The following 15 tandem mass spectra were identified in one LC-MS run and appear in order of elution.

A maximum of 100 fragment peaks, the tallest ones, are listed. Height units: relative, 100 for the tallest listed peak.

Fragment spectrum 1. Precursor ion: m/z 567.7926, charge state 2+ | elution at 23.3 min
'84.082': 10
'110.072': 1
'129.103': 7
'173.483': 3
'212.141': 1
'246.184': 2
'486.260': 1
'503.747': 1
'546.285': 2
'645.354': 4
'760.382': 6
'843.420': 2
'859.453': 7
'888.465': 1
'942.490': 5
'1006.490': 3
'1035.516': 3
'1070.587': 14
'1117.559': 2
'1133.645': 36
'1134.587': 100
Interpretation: KM[Oxidation]VDSFHRV, probability 90%
What each peak is:
m/z 84.082: immonium K-NH3
m/z 110.072: immonium H
m/z 212.141: b2-CH4SO
m/z 503.747: y8²⁺
m/z 645.354: y5
m/z 760.382: y6
m/z 859.453: y7
m/z 942.490: y8-CH4SO
m/z 1006.490: y8
m/z 1134.587: parent

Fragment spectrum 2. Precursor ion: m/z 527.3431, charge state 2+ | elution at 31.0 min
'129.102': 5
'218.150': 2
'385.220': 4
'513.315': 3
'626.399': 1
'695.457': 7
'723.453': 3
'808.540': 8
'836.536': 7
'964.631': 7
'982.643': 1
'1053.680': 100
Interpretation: RIDKPILKA, probability 99%
What each peak is:
m/z 218.150: y2
m/z 385.220: b3
m/z 513.315: b4
m/z 695.457: a6
m/z 723.453: b6
m/z 808.540: a7
m/z 836.536: b7
m/z 964.631: b8
m/z 1053.680: parent

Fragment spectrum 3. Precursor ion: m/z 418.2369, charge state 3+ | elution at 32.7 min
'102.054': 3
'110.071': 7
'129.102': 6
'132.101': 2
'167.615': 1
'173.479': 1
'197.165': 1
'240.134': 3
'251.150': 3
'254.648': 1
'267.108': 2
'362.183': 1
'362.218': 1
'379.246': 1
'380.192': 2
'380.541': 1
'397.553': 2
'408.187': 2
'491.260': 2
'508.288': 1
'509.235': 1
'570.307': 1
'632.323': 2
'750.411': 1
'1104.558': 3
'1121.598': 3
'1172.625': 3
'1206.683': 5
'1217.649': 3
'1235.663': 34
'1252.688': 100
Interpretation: KLHELEKENL, probability 90%
What each peak is:
m/z 102.054: immonium E
m/z 110.071: immonium H
m/z 132.101: y1
m/z 254.648: b4²⁺
m/z 362.218: b3-NH3
m/z 379.246: b3
m/z 491.260: b4-NH3
m/z 508.288: b4
m/z 632.323: y5
m/z 750.411: b6
m/z 1104.558: b9-NH3
m/z 1121.598: b9
m/z 1252.688: parent

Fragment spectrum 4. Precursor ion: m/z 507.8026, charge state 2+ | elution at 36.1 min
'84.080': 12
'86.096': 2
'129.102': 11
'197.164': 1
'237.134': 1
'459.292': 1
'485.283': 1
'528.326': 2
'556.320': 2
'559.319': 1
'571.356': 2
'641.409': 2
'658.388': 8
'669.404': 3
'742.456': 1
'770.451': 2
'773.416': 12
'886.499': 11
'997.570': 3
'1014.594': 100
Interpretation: KLDSPRVTV, probability 99%
What each peak is:
m/z 84.080: immonium K-NH3
m/z 86.096: immonium L/I
m/z 571.356: y5
m/z 658.388: y6
m/z 773.416: y7
m/z 886.499: y8
m/z 1014.594: parent

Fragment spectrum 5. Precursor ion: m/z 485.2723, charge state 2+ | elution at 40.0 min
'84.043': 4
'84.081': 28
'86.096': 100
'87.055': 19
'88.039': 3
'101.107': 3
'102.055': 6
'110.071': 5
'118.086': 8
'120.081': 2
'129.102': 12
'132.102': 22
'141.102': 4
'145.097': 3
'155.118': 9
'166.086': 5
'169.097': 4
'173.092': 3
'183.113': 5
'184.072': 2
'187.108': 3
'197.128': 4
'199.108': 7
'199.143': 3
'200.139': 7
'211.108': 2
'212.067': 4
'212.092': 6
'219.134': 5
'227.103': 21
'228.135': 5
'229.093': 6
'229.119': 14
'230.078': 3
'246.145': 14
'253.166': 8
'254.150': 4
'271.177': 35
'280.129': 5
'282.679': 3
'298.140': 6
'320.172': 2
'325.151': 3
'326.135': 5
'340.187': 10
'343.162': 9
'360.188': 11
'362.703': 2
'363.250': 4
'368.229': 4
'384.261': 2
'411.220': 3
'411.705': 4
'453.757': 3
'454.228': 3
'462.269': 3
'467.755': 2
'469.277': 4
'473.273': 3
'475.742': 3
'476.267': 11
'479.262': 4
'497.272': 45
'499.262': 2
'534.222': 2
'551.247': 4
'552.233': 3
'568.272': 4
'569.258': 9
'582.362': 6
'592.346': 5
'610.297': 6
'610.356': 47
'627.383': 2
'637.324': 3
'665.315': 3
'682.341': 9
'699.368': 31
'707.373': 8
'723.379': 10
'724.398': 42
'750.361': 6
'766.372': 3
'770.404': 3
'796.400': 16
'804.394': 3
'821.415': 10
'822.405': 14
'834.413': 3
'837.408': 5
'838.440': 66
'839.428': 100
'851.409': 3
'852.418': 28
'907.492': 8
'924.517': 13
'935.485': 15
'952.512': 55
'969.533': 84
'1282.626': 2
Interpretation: KAAPEINNL, probability 99%
What each peak is:
m/z 84.043: immonium E-H2O
m/z 84.081: immonium K-NH3
m/z 86.096: immonium L/I
m/z 87.055: immonium N
m/z 101.107: a1
m/z 102.055: immonium E
m/z 132.102: y1
m/z 141.102: internal AP-CO
m/z 169.097: internal AP
m/z 183.113: b2-NH3
m/z 199.108: internal PE-CO
m/z 200.139: b2
m/z 227.103: internal PE
m/z 228.135: y2-H2O
m/z 229.093: internal NN
m/z 229.119: y2-NH3
m/z 246.145: y2
m/z 253.166: b3-H2O
m/z 254.150: b3-NH3
m/z 271.177: b3
m/z 280.129: internal APE-H2O
m/z 298.140: internal APE
m/z 340.187: internal PEI
m/z 343.162: y3-NH3
m/z 360.188: y3
m/z 362.703: b7²⁺
m/z 368.229: b4
m/z 454.228: internal PEIN
m/z 469.277: a5
m/z 473.273: y4
m/z 476.267: parent-H2O²⁺
m/z 479.262: b5-H2O
m/z 497.272: b5
m/z 568.272: internal PEINN
m/z 582.362: a6
m/z 592.346: b6-H2O
m/z 610.356: b6
m/z 682.341: y6-NH3
m/z 699.368: y6
m/z 707.373: b7-NH3
m/z 724.398: b7
m/z 770.404: y7
m/z 821.415: b8-NH3
m/z 838.440: b8
m/z 969.533: parent

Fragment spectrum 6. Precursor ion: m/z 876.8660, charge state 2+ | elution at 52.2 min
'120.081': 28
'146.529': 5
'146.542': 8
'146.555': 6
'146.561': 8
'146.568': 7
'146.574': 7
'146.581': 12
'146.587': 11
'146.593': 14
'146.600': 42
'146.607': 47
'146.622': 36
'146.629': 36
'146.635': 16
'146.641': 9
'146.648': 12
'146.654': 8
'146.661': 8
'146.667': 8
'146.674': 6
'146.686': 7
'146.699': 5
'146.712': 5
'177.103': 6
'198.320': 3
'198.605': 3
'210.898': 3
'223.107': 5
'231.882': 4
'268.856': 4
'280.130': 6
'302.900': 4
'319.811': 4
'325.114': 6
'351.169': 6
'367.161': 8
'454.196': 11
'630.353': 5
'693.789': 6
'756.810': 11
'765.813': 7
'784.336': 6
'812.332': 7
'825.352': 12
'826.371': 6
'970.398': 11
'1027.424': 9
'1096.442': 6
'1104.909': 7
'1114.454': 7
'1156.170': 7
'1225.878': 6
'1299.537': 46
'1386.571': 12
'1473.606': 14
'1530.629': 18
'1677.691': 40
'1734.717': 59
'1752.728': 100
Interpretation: [Gln->pyro-Glu]-QSSGFGQHGTGSGQSSGFG, probability 99%
What each peak is:
m/z 120.081: immonium F
m/z 223.107: y2
m/z 280.130: y3
m/z 325.114: b4-H2O
m/z 367.161: y4
m/z 454.196: y5
m/z 693.789: b15²⁺
m/z 756.810: b17-H2O²⁺
m/z 765.813: b17²⁺
m/z 784.336: a8
m/z 812.332: b8
m/z 970.398: b10
m/z 1027.424: b11
m/z 1096.442: b12-H2O
m/z 1114.454: b12
m/z 1299.537: b14
m/z 1386.571: b15
m/z 1473.606: b16
m/z 1530.629: b17
m/z 1677.691: b18
m/z 1752.728: parent

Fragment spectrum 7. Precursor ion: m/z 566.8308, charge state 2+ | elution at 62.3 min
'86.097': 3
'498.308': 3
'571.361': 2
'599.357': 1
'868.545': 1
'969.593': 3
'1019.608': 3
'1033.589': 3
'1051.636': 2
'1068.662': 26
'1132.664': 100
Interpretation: RLIDTLRM[Oxidation]V, probability 90%
What each peak is:
m/z 86.097: immonium L/I
m/z 498.308: b4
m/z 571.361: a5
m/z 599.357: b5
m/z 868.545: b7

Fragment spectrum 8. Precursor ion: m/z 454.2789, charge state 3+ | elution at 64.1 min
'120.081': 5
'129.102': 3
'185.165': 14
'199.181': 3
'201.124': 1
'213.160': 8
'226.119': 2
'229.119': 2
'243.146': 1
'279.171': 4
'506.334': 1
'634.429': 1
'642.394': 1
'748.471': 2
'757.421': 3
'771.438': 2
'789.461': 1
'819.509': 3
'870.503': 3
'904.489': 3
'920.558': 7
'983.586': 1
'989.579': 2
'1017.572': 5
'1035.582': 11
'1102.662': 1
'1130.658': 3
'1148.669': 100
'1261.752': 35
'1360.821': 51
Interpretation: VLLDTANKKVFL, probability 99%
What each peak is:
m/z 120.081: immonium F
m/z 185.165: a2
m/z 201.124: internal LD-CO
m/z 213.160: b2
m/z 229.119: internal LD
m/z 243.146: internal NK
m/z 279.171: y2
m/z 506.334: y4
m/z 634.429: y5
m/z 748.471: y6
m/z 819.509: y7
m/z 920.558: y8
m/z 983.586: b9
m/z 1017.572: y9-H2O
m/z 1035.582: y9
m/z 1130.658: y10-H2O
m/z 1148.669: y10
m/z 1261.752: y11
m/z 1360.821: parent

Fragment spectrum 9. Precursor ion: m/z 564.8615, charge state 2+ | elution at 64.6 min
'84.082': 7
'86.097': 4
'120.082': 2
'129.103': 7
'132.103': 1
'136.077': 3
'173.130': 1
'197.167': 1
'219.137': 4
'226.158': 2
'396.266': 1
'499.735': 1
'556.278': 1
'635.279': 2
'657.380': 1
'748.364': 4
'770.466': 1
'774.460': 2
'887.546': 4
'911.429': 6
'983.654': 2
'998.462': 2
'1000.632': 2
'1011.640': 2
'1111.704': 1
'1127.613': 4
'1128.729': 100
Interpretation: KLLGPKINFV, probability 90%
What each peak is:
m/z 84.082: immonium K-NH3
m/z 86.097: immonium L/I
m/z 120.082: immonium F
m/z 774.460: y7
m/z 887.546: y8
m/z 1000.632: y9
m/z 1011.640: b9

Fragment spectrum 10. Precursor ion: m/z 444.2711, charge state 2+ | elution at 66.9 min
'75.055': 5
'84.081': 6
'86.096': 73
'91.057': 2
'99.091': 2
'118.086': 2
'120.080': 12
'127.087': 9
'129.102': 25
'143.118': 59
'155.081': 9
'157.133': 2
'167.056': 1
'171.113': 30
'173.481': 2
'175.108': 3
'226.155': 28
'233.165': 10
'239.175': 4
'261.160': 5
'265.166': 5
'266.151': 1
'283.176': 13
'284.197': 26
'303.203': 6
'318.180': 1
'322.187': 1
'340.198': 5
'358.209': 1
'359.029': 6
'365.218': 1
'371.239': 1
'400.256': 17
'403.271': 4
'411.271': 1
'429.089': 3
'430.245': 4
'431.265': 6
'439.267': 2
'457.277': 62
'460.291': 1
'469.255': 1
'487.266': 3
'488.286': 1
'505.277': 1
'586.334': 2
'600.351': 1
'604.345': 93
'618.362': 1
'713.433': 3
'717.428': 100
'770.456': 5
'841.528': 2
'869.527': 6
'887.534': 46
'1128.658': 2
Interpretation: GILFGPKGV, probability 99%
What each peak is:
m/z 84.081: immonium K-NH3
m/z 86.096: immonium L/I
m/z 118.086: y1
m/z 120.080: immonium F
m/z 127.087: internal GP-CO
m/z 143.118: a2
m/z 155.081: internal GP
m/z 171.113: b2
m/z 175.108: y2
m/z 226.155: internal PK
m/z 233.165: internal LF-CO
m/z 261.160: internal LF
m/z 283.176: internal GPK
m/z 284.197: b3
m/z 303.203: y3
m/z 318.180: internal LFG
m/z 340.198: internal GPKG
m/z 400.256: y4
m/z 403.271: a4
m/z 430.245: internal FGPK
m/z 431.265: b4
m/z 457.277: y5
m/z 460.291: a5
m/z 488.286: b5
m/z 604.345: y6
m/z 713.433: b7
m/z 717.428: y7
m/z 770.456: b8
m/z 887.534: parent

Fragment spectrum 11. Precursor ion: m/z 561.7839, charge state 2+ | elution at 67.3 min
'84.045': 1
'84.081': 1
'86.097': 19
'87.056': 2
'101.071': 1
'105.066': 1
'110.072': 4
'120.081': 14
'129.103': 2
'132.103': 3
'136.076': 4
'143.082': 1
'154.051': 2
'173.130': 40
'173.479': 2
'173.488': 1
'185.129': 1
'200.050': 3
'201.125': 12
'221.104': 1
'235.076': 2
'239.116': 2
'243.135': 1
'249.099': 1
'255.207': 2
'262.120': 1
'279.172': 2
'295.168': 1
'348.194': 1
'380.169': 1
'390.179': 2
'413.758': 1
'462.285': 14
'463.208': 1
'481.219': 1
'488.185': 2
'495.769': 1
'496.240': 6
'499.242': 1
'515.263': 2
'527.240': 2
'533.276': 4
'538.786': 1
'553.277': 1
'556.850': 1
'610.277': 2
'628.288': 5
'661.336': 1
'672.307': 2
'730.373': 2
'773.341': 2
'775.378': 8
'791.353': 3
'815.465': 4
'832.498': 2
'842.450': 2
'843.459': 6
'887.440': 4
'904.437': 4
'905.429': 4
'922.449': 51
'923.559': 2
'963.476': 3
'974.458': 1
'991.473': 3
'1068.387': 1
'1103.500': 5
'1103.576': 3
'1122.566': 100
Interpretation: SIFNQHTYL, probability 99%
What each peak is:
m/z 84.045: immonium Q-NH3
m/z 86.097: immonium L/I
m/z 87.056: immonium N
m/z 101.071: immonium Q
m/z 110.072: immonium H
m/z 120.081: immonium F
m/z 132.103: y1
m/z 136.076: immonium Y
m/z 173.130: a2
m/z 201.125: b2
m/z 221.104: internal HT-H2O
m/z 239.116: internal HT
m/z 262.120: internal FN
m/z 295.168: y2
m/z 348.194: b3
m/z 380.169: internal NQH
m/z 390.179: internal FNQ
m/z 481.219: internal NQHT
m/z 496.240: b8²⁺
m/z 515.263: y4-H2O
m/z 527.240: internal FNQH
m/z 533.276: y4
m/z 553.277: parent-NH3²⁺
m/z 661.336: y5
m/z 775.378: y6
m/z 904.437: y7-H2O
m/z 905.429: y7-NH3
m/z 922.449: y7
m/z 963.476: a8
m/z 991.473: b8
m/z 1122.566: parent

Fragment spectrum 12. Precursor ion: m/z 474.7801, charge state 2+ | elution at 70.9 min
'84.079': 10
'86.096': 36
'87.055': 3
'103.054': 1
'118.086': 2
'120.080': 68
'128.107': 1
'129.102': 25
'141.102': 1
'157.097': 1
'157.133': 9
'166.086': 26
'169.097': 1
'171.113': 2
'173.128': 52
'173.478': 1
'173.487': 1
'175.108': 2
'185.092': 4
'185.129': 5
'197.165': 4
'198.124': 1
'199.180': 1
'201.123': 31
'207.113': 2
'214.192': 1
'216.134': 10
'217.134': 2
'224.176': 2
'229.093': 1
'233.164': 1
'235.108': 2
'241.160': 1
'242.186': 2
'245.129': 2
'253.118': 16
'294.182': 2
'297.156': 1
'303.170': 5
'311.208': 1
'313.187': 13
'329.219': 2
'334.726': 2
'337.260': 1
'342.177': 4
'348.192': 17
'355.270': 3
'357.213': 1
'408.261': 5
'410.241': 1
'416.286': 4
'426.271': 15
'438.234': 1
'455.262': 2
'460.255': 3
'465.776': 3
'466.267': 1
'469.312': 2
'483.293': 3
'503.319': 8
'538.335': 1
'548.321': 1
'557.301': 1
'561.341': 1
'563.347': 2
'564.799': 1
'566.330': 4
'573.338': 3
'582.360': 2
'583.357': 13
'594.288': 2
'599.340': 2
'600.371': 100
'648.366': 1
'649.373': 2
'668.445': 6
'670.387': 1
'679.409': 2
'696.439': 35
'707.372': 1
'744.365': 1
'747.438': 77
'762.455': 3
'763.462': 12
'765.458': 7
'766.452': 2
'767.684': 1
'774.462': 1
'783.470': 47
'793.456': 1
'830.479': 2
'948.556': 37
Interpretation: KLLGGNISF, probability 99%
What each peak is:
m/z 86.096: immonium L/I
m/z 87.055: immonium N
m/z 120.080: immonium F
m/z 166.086: y1
m/z 214.192: a2
m/z 224.176: b2-H2O
m/z 229.093: internal GGN
m/z 235.108: y2-H2O
m/z 242.186: b2
m/z 253.118: y2
m/z 337.260: b3-H2O
m/z 342.177: internal LGGN
m/z 348.192: y3-H2O
m/z 355.270: b3
m/z 465.776: parent-H2O²⁺
m/z 466.267: parent-NH3²⁺
m/z 469.312: b5
m/z 566.330: b6-NH3
m/z 583.357: b6
m/z 594.288: y6
m/z 668.445: a7
m/z 679.409: b7-NH3
m/z 696.439: b7
m/z 707.372: y7
m/z 765.458: b8-H2O
m/z 766.452: b8-NH3
m/z 783.470: b8
m/z 948.556: parent

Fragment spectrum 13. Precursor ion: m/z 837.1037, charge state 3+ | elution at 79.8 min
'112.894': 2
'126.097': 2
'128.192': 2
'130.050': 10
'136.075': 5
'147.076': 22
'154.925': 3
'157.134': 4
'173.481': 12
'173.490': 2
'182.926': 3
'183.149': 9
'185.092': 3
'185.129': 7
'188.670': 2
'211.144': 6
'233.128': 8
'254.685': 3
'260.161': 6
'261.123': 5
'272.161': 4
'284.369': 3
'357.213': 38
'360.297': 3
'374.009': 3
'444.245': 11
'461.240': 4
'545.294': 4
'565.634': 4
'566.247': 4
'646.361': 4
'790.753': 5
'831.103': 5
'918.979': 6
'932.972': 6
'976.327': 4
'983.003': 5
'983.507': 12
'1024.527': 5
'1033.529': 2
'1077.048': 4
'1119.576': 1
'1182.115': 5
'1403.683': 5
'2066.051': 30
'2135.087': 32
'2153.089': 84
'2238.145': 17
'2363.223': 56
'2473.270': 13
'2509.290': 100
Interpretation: ALSPYLSSPVSSYQRVTQTSPLQ, probability 90%
What each peak is:
m/z 130.050: y1-NH3
m/z 136.075: immonium Y
m/z 147.076: y1
m/z 157.134: a2
m/z 183.149: internal PL-CO
m/z 185.092: internal SP
m/z 185.129: b2
m/z 211.144: internal PL
m/z 233.128: internal PY-CO
m/z 260.161: y2
m/z 261.123: internal PY
m/z 272.161: b3
m/z 357.213: y3
m/z 444.245: y4
m/z 461.240: internal LSPY
m/z 545.294: y5
m/z 831.103: parent-H2O³⁺
m/z 918.979: b17²⁺
m/z 932.972: y17²⁺
m/z 983.003: b18²⁺
m/z 1024.527: b19-H2O²⁺
m/z 1033.529: b19²⁺
m/z 1077.048: b20²⁺
m/z 1119.576: y20²⁺
m/z 1182.115: b22²⁺
m/z 2066.051: b19
m/z 2135.087: b20-H2O
m/z 2153.089: b20
m/z 2238.145: y20
m/z 2363.223: b22
m/z 2509.290: parent

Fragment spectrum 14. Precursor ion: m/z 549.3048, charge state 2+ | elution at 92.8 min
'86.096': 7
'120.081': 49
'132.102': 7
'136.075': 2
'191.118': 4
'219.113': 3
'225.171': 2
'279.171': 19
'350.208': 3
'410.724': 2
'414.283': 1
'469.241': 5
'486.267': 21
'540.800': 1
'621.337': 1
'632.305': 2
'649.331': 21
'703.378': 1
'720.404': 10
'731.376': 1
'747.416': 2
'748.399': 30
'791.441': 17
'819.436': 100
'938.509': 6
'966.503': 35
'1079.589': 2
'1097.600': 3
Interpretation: RLTDYVAFL, probability 99%
What each peak is:
m/z 86.096: immonium L/I
m/z 120.081: immonium F
m/z 132.102: y1
m/z 136.075: immonium Y
m/z 191.118: internal AF-CO
m/z 219.113: internal AF
m/z 279.171: y2
m/z 350.208: y3
m/z 469.241: b4-NH3
m/z 486.267: b4
m/z 621.337: a5
m/z 632.305: b5-NH3
m/z 649.331: b5
m/z 720.404: a6
m/z 731.376: b6-NH3
m/z 748.399: b6
m/z 791.441: a7
m/z 819.436: b7
m/z 938.509: a8
m/z 966.503: b8
m/z 1097.600: parent

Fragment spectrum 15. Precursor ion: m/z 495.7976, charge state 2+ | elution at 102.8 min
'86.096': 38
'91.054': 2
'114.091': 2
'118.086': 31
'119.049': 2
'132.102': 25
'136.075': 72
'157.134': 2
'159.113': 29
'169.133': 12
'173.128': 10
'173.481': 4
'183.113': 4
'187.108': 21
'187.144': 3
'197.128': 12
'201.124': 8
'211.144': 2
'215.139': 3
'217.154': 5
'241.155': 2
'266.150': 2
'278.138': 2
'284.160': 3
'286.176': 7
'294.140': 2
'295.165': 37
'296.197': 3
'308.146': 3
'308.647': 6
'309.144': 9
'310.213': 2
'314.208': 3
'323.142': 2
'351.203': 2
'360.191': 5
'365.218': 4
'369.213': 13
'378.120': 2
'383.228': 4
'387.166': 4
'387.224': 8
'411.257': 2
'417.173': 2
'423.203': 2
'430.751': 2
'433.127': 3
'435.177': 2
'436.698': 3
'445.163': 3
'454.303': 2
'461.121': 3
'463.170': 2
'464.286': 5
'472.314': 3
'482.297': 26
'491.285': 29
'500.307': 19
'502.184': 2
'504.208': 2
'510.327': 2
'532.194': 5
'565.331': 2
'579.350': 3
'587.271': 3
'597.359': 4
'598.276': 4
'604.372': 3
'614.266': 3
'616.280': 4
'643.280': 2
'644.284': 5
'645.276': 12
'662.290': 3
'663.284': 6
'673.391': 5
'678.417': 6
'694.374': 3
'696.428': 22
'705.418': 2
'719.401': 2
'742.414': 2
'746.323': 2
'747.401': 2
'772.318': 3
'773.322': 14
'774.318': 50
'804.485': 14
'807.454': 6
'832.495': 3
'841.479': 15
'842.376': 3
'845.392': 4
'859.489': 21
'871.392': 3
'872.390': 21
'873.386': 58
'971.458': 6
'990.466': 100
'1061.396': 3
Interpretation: SVVTLPVYL, probability 99%
What each peak is:
m/z 86.096: immonium L/I
m/z 114.091: y1-H2O
m/z 132.102: y1
m/z 136.075: immonium Y
m/z 159.113: a2
m/z 169.133: internal PV-CO
m/z 173.128: internal VT-CO
m/z 183.113: internal VT-H2O
m/z 187.108: b2
m/z 187.144: internal TL-CO
m/z 197.128: internal PV
m/z 201.124: internal VT
m/z 211.144: internal LP
m/z 215.139: internal TL
m/z 286.176: b3
m/z 295.165: y2
m/z 296.197: internal VTL-H2O
m/z 310.213: internal LPV
m/z 314.208: internal VTL
m/z 360.191: internal PVY
m/z 369.213: b4-H2O
m/z 387.224: b4
m/z 411.257: internal VTLP
m/z 472.314: a5
m/z 482.297: b5-H2O
m/z 491.285: y4
m/z 500.307: b5
m/z 579.350: b6-H2O
m/z 597.359: b6
m/z 604.372: y5
m/z 678.417: b7-H2O
m/z 696.428: b7
m/z 705.418: y6
m/z 804.485: y7
m/z 841.479: b8-H2O
m/z 859.489: b8

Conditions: Material from Homo sapiens was analysed. Experimental condition: run type: fraction series; strain: SK-N-MC expressing HLA-A*02:01; material: cells; health: Ewing sarcoma; treatment: untreated; extract: HLA class I peptides (bb7.2 immunoprecipitation); fraction: 5. Proteolytic digestion was not part of the sample preparation. Instrument | Orbitrap Fusion.